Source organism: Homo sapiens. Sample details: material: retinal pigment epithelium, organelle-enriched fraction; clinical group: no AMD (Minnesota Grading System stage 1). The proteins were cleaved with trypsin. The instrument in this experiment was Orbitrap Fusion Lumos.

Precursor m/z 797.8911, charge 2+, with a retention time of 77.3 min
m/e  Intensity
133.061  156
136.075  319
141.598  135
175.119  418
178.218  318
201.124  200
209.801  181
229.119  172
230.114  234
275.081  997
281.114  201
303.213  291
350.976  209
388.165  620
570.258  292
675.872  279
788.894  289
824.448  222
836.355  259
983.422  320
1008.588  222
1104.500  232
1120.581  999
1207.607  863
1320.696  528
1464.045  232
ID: NC[+57.0215]LSPEDIIDKYK
Estimated confidence: probable
Molecular formula: C69H111N17O24S
Monoisotopic mass: 1593.7709 Da
Precursor mass error: -2.0 ppm
Matched intensity: 52%
From protein: Trafficking protein particle complex subunit 9 (TRAPPC9, Q96Q05)
Protein positions: 316-328
Fragment matches: 136.075 -> imm(Y), 201.124 -> internal LS, 275.081 -> b2, 388.165 -> b3, 788.894 -> parent-H2O++, 1120.581 -> y9, 1207.607 -> y10, 1320.696 -> y11